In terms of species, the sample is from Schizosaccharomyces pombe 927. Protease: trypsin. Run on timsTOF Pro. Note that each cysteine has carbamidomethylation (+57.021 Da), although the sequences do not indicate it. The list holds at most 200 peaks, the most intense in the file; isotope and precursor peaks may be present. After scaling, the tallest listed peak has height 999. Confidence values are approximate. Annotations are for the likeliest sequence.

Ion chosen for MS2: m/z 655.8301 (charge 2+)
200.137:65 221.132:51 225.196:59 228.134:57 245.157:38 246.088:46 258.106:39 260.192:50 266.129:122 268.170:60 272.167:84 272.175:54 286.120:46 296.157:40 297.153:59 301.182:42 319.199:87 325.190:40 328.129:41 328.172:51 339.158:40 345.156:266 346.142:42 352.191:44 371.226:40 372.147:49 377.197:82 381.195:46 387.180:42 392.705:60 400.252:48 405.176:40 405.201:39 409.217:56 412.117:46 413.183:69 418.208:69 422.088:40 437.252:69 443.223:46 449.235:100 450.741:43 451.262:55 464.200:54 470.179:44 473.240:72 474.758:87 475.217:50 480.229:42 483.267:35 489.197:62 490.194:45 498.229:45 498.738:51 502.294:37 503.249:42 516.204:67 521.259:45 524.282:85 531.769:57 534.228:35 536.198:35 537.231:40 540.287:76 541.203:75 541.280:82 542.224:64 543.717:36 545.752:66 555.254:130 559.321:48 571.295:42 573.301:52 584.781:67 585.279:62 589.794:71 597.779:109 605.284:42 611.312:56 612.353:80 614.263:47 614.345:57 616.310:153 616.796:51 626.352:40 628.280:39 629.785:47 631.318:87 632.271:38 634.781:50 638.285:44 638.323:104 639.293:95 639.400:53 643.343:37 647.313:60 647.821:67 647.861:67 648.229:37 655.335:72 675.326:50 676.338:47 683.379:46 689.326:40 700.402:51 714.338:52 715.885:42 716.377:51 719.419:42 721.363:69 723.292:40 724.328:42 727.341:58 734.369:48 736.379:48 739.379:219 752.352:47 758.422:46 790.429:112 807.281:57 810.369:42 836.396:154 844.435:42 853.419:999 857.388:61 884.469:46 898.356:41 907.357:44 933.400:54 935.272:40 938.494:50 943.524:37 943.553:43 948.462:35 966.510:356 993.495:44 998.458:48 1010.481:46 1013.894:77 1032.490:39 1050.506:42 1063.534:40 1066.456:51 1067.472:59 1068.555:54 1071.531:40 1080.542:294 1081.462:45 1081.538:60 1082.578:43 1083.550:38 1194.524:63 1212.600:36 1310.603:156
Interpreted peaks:
ion	m/z
y3 +VYR	437.252
y4 +S	524.282
y5 +N	638.323
y6 +T	739.379
y7 +N	853.419
y8 +I	966.510
y9 +N	1080.542
b3 +VMN	345.156
y6-18	721.363
y7-17	836.396
y7-18^2+	418.208
y8-18^2+	474.758
y9-17	1063.534
y9-18^2+	531.769
y10-17^2+	597.779
b3-17	328.129
b5-17	555.254
b8-17	857.388
p-17^2+	647.313
int. NINT	443.223
p-17^2+ M+1	647.821
y9 M+1	1081.538
Assignment: VMNINTNSVYR
Estimated confidence: very strong, 99%
Also possible: none found
Modifications: none
Formula: C55H91N17O18S
Monoisotopic mass: 1309.6449 Da
Intensity explained: 33%
Bonds covered: 7 of 10
Species: Schizosaccharomyces pombe
Neutral mass: 1309.646 Da
Order not shown by the fragments: V1-M2, V9-R11